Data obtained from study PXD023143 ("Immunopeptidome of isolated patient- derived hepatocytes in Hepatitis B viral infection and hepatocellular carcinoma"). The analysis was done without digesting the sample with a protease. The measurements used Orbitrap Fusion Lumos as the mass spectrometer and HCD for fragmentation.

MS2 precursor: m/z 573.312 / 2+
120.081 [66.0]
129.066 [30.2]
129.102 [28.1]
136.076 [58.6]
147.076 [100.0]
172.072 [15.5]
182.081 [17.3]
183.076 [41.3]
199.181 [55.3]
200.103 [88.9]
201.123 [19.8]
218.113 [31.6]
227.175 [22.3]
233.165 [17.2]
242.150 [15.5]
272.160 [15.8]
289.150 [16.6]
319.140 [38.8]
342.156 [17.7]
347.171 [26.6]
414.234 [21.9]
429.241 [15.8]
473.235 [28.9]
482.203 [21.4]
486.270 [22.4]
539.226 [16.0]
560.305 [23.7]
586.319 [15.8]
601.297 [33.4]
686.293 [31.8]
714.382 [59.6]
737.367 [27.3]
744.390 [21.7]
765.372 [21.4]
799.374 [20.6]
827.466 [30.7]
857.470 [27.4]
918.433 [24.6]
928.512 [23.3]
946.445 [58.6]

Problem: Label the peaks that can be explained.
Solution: 147.076 (y2 +GA) | 218.113 (y3 +A) | 289.150 (y4 +A) | 560.305 (y7 +TGL) | 473.235 (b5) | 586.319 (b6 +I) | 744.390 (b8 +TG) | 857.470 (b9 +L) | 928.512 (b10 +A) | 129.066 (y2-H2O) | 200.103 (y3-H2O) | 242.150 (int. GLA) | 272.160 (int. ITG)

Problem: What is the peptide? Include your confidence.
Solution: STGNLITGLAAGA
Assignment confidence: 0.99
Also possible: n/a

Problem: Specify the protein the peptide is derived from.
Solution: Carbamoyl-phosphate synthase [ammonia], mitochondrial (CPS1, P31327), residues 294 to 306.

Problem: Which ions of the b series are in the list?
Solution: b5, b6, b8, b9 and b10.

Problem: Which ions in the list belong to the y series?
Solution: y2, y3, y4 and y7.